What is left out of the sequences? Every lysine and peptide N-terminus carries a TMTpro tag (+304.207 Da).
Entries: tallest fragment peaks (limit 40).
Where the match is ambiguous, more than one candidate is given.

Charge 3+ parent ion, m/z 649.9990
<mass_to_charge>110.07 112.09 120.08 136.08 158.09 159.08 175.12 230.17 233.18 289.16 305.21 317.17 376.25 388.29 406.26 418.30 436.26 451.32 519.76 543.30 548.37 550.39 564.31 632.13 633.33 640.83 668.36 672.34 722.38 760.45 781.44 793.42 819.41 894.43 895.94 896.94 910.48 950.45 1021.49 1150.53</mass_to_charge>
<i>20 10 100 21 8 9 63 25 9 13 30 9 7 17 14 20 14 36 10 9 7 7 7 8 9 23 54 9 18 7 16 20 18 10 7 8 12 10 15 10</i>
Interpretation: TFDLEAMFEQTRR [strong, 90%]
PTMs: only the fixed ones
Elemental formula: C79[13C]7H135N21[15N]2O26S
Calculated monoisotopic mass: 1946.9845 Da
Precursor error: -4.8 ppm
Matched intensity: 57%
Cleavages seen: 5 of 12
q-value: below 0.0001
Protein: WD repeat-containing protein 70 (WDR70, Q9NW82)
Observed mass: 1946.975 Da
Order not fixed by the main ion series: F2-D3, A6-R12
Peak labels: 112.09 = immonium R-NH3, 120.08 = immonium F, 158.09 = y1-NH3, 175.12 = y1, 305.21 = intact tag, 406.26 = b1, 519.76 = y8^2, 543.30 = y4-NH3, 640.83 = y10^2, 668.36 = b3, 672.34 = y5-NH3, 781.44 = b4, 819.41 = y6-NH3, 910.48 = b5, 950.45 = y7-NH3, 1021.49 = y8-NH3, 1150.53 = y9-NH3

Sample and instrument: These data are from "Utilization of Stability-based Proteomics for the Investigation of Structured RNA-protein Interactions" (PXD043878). Sample organism: Homo sapiens. Conditions of this sample: strain: LNCaP; material: nuclear lysate. Peptides were produced with trypsin as the protease. Peptides were fragmented with HCD and the spectra were recorded on Orbitrap Exploris 480.